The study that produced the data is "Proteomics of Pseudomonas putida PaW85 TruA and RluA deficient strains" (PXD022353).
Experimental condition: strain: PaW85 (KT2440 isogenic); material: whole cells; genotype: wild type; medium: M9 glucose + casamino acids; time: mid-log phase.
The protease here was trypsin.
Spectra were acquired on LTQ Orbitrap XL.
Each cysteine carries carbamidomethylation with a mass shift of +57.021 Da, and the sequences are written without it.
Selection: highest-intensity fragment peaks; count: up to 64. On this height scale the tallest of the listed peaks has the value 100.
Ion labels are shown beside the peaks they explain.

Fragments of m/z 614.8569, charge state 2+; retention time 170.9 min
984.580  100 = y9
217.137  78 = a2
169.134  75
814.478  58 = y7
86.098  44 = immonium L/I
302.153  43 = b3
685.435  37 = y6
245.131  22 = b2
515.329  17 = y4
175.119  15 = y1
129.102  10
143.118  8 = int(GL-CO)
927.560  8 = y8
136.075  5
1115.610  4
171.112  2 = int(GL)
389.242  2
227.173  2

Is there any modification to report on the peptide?
No, none to report.

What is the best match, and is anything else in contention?
1) LMGLEAVQIVR (99%)

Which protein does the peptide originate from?
Oxidoreductase (PP_5273, Q88CA8), residues 101 to 111.

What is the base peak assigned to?
Identity of m/z 984.580: y9 - the last 9 residues (GLEAVQIVR), charge 1+.

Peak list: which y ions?
y1, y4, y6, y7, y8 and y9.